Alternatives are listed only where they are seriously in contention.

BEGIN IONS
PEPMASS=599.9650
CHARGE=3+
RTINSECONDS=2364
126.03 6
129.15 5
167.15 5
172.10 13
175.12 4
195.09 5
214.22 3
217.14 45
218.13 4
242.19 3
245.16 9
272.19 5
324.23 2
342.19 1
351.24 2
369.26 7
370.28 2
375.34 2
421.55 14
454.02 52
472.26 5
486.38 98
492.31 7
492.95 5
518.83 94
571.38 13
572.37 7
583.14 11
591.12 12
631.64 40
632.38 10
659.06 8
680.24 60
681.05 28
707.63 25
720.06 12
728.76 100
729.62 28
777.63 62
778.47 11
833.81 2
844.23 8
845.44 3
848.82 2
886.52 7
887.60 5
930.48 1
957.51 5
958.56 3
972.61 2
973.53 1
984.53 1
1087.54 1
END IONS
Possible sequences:
1) MLPPPPMWRRS(+79.97)PPR, 90%
Backbone bonds with an ion: 6 of 13 | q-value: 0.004 | Source protein: RNA-binding protein with serine-rich domain 1 (Rnps1, Q99M28) | Protein's organism: Mus musculus | Measured neutral mass: 1796.873 Da | Order taken from the database: M1-L2, P5-S11
Fragment assignments: 175.12 is y1+; 217.14 is a2+; 245.16 is b2+; 272.19 is y2+; 342.19 is b3+; 369.26 is y3+; 370.28 is y3+ isotope; 454.02 is y10+++; 486.38 is y11+++; 518.83 is y12+++; 583.14 is y8++ or y9-H3PO4++; 680.24 is y10++; 720.06 is y11-H2O++; 728.76 is y11++; 777.63 is y12++

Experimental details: The sample was sourced from Mus musculus. Proteins were subjected to digestion with trypsin. Fragmentation by HCD; spectra measured on Orbitrap Fusion. MS2 resolution: low (0.5 m/z tolerance).